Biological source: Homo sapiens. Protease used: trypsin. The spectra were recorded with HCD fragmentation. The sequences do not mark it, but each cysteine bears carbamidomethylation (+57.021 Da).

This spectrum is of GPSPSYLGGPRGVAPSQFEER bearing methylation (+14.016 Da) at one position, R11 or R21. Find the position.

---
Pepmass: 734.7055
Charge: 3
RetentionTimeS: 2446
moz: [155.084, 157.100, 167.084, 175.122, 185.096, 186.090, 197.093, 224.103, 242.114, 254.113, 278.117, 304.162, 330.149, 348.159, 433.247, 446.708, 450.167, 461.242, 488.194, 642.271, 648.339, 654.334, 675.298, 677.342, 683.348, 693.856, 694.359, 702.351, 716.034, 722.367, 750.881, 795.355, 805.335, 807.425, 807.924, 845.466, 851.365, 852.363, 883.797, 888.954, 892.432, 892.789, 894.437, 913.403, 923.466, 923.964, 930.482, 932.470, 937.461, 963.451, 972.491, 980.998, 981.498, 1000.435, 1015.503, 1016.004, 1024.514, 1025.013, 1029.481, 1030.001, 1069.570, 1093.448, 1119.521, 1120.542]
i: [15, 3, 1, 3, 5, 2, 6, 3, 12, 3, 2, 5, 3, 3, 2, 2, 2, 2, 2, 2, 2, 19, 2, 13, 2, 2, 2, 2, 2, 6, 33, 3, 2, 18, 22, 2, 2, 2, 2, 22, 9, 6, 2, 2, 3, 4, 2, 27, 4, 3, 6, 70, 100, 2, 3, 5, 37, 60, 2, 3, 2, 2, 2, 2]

The signal assigned to y1 at 175.122, y2 at 304.162 and y8 at 963.451 is compatible with R11 and not with R21. GPSPSYLGGPR(+14.02)GVAPSQFEER, modified at R11.

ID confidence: 99%
Peak assignments:
mz,ion
155.084,b2
175.122,y1
224.103,b3-H2O
242.114,b3
304.162,y2
446.708,y7++
461.242,internal PSYL
654.334,y18+++
683.348,y19+++
693.856,y12++
694.359,y12++ 13C
702.351,b7
722.367,y13++
750.881,y14++
795.355,y6
807.425,y15++
807.924,y15++ 13C
888.954,y16++
923.466,y17-H2O++
923.964,y17-NH3++
932.470,y17++
963.451,y8
972.491,y18-NH3++
980.998,y18++
981.498,y18++ 13C
1015.503,y19-H2O++
1016.004,y19-NH3++
1024.514,y19++
1025.013,y19++ 13C